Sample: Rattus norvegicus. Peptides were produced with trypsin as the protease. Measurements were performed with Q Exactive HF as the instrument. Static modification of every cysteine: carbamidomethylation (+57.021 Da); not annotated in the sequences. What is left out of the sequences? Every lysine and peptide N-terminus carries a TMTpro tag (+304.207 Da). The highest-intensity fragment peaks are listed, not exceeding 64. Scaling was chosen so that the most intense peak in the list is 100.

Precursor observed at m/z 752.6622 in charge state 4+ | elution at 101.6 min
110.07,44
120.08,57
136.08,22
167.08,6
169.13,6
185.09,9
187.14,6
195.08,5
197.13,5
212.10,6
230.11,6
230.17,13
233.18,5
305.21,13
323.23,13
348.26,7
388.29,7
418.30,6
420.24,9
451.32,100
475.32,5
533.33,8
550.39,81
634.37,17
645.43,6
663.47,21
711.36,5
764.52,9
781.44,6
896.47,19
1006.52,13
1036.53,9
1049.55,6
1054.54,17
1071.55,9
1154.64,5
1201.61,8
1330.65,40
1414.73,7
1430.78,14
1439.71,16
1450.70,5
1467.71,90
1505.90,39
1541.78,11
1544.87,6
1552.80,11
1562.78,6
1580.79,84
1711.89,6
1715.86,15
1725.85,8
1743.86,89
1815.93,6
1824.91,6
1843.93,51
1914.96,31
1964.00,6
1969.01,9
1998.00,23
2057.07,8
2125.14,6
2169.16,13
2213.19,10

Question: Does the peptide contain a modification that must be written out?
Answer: Negative.

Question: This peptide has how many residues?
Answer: 21 residues long.

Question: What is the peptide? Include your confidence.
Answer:
1) DLTFDGTFEHLYVATQTTLVK [firm, 99%]

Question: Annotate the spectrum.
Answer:
mz,ion
110.07,imm. H
120.08,imm. F
136.08,imm. Y
212.10,TQ-H2O internal
230.11,TQ internal
305.21,whole tag
420.24,b1
451.32,y1
533.33,b2
550.39,y2
634.37,b3
663.47,y3
764.52,y4
781.44,b4
896.47,b5
1036.53,b7-H2O
1054.54,b7
1201.61,b8
1330.65,b9
1439.71,a10
1467.71,b10
1552.80,a11
1562.78,b11-H2O
1580.79,b11
1715.86,a12
1725.85,b12-H2O
1743.86,b12
1824.91,b13-H2O

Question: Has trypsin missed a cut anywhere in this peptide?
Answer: None were missed.

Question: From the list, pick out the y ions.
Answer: y1, y2, y3 and y4.